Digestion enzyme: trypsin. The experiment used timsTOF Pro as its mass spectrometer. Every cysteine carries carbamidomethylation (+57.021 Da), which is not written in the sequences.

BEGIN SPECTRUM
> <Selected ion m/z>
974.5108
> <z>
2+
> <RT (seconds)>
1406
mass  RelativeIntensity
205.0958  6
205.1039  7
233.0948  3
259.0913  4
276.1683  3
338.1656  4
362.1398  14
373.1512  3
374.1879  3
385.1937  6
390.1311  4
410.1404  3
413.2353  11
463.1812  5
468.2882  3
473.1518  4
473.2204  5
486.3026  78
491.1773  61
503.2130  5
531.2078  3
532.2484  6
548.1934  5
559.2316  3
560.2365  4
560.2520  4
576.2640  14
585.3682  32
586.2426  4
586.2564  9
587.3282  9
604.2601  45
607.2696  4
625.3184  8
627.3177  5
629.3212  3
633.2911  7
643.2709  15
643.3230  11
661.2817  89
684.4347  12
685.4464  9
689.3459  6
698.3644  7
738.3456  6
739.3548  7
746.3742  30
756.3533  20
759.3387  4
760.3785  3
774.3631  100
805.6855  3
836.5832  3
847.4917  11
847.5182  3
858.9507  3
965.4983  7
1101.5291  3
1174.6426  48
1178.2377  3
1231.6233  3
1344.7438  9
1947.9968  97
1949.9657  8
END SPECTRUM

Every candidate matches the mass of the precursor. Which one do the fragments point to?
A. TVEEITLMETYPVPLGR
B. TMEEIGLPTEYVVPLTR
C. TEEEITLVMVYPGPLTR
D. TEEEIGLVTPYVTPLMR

B, namely TMEEIGLPTEYVVPLTR. The b and y ion matches total 0 for A, 13 for B, 2 for C and 0 for D.

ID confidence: 99%
Fragment ions: 276.1683 = y2 | 486.3026 = y4 | 585.3682 = y5 | 684.4347 = y6 | 847.4917 = y7 | 1174.6426 = y10 | 1344.7438 = y12 | 233.0948 = b2 | 362.1398 = b3 | 491.1773 = b4 | 604.2601 = b5 | 661.2817 = b6 | 774.3631 = b7 | 468.2882 = y4-H2O | 586.2564 = b5-H2O | 643.2709 = b6-H2O | 756.3533 = b7-H2O | 205.1039 = a2 | 463.1812 = a4 | 576.2640 = a5 | 633.2911 = a6 | 746.3742 = a7 | 965.4983 = prec-H2O^2+ | 1947.9968 = prec | 259.0913 = int EE | 390.1311 = int MEE | 413.2353 = int EIGL | 503.2130 = int MEEI | 689.3459 = int PTEYVV